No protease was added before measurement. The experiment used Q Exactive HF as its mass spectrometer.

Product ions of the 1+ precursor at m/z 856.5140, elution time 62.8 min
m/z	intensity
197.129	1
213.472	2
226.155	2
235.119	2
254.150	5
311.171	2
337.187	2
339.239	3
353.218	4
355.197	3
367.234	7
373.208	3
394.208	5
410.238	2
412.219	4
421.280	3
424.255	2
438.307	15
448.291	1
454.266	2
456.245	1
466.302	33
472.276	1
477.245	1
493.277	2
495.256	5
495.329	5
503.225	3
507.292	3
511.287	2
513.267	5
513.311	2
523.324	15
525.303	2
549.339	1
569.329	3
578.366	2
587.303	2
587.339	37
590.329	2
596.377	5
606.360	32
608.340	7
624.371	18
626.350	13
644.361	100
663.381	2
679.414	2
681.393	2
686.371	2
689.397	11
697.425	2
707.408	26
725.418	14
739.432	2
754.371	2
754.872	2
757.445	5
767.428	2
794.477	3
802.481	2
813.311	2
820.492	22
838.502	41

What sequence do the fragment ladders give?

For precursor m/z 856.5140 and charge 1+: neutral mass 855.507 Da.

Starting from water plus a proton (19.018), the y series reads from the C-terminus:
y ion 587.339: +568.321 = an unresolved gap
y ion 644.361: +57.022 = G
y ion 757.445: +113.084 = L/I
Taking the last y ion from MH+ leaves 99.07 = V

For the b series, read from the N-terminus and start from a proton (1.007):
b ion 367.234: +366.227 = an unresolved gap
b ion 466.302: +99.068 = V
b ion 523.324: +57.022 = G
b ion 624.371: +101.047 = T
b ion 725.418: +101.047 = T
Gap between the last b ion and the whole peptide (MH+, less water): 113.09 = L/I

b 367.234 plus y 587.339 differs from the neutral mass plus two protons by 97.05 = P

The peptide matched here is VLGPVGTTL; its mass is calculated as 855.507 Da. The mass differences alone cannot distinguish L from I.

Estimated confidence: 99%
Peaks accounted for: y6 at 587.339; y7 at 644.361; y8 at 757.445; b4 at 367.234; b5 at 466.302; b6 at 523.324; b7 at 624.371; b8 at 725.418; y4-H2O at 373.208; y5-H2O at 472.276; y6-H2O at 569.329; y7-H2O at 626.350; y8-H2O at 739.432; b5-H2O at 448.291; b7-H2O at 606.360; b8-H2O at 707.408; a4 at 339.239; a5 at 438.307; a6 at 495.329; a7 at 596.377; a8 at 697.425; p-H2O at 838.502; internal-PV at 197.129; internal-GPV at 254.150; internal-GPVG at 311.171; internal-PVGT at 355.197; internal-PVGTT at 456.245